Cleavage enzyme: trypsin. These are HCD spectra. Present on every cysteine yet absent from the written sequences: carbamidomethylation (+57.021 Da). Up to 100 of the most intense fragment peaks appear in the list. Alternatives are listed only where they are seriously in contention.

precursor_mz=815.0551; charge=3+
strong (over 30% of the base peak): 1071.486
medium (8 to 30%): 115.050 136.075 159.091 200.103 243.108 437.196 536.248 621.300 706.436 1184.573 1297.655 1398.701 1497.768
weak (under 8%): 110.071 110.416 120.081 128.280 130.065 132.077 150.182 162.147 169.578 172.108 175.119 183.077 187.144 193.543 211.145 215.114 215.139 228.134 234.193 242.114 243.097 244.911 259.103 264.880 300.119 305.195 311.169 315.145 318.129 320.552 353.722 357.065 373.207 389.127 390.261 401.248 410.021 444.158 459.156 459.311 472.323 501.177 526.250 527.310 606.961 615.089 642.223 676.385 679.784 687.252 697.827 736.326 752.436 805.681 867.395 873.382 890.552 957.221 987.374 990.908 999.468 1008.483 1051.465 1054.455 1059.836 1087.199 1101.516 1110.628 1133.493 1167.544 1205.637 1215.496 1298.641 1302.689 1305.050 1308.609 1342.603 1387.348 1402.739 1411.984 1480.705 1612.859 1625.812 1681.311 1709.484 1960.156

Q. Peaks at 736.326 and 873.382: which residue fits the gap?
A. The separation is 137.056, consistent with histidine (H) at residue mass 137.059.

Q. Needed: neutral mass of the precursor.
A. Multiplying (m/z − 1.00728) by 3 gives a neutral mass of 2442.143 Da.

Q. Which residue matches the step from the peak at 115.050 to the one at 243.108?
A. The difference is 128.058, which corresponds to glutamine (Q), residue mass 128.059.

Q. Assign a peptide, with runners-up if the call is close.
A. [Carbamyl]-AQWGSNMQVTLIPTHDSEVMR
Confidence: 99%

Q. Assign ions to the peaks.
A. imm. H = 110.071, b1 = 115.050, imm. W = 159.091, y1 = 175.119, int TL-28 = 187.144, int IP = 211.145, a2 = 215.114, int TL = 215.139, int QV = 228.134, b2 = 243.108, int GSN = 259.103, int QW = 315.145, y7(2+) = 437.196, y9(2+) = 536.248, y5 = 621.300, y6 = 736.326, y7 = 873.382, y18-17(2+) = 999.468, y9-17 = 1054.455, y9 = 1071.486, y10-17 = 1167.544, y10 = 1184.573, y11 = 1297.655, y12 = 1398.701, y13 = 1497.768, y14 = 1625.812

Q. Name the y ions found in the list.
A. y1, y5, y6, y7, y9, y10, y11, y12, y13 and y14.

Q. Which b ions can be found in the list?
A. b1 and b2.